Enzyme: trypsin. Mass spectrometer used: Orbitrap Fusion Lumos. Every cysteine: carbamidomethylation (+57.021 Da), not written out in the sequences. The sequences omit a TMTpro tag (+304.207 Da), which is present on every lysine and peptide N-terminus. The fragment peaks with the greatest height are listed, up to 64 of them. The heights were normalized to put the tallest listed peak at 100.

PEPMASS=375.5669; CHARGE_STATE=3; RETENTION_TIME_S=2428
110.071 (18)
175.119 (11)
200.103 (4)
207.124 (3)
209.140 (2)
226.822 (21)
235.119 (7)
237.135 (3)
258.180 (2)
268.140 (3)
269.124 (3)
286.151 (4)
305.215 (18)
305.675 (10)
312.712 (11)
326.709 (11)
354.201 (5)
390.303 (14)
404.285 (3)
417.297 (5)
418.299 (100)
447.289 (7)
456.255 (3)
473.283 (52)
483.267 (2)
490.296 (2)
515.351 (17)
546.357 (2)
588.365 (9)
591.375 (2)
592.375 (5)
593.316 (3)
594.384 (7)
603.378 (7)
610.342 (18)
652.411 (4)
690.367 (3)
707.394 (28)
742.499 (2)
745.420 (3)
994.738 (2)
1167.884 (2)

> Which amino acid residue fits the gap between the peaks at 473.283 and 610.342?
The separation is 137.059, consistent with histidine (H) at residue mass 137.059.

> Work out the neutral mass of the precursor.
It comes to 1123.679 Da, via (m/z − 1.00728) × 3.

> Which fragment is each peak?
110.071 Imm-H; 175.119 y1; 200.103 internal AQ; 207.124 internal PH-CO; 209.140 internal HV-CO; 235.119 internal PH; 237.135 internal HV; 286.151 y2-NH3; 305.215 intact tag; 305.675 y5^2; 326.709 b3^2; 354.201 y6^2; 390.303 a1; 418.299 b1; 456.255 y4-NH3; 473.283 y4; 515.351 b2; 593.316 y5-NH3; 610.342 y5; 652.411 b3; 690.367 y6-NH3; 707.394 y6

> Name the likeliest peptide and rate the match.
  LPHVAQR [high, 98%]

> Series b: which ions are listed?
b1, b2 and b3.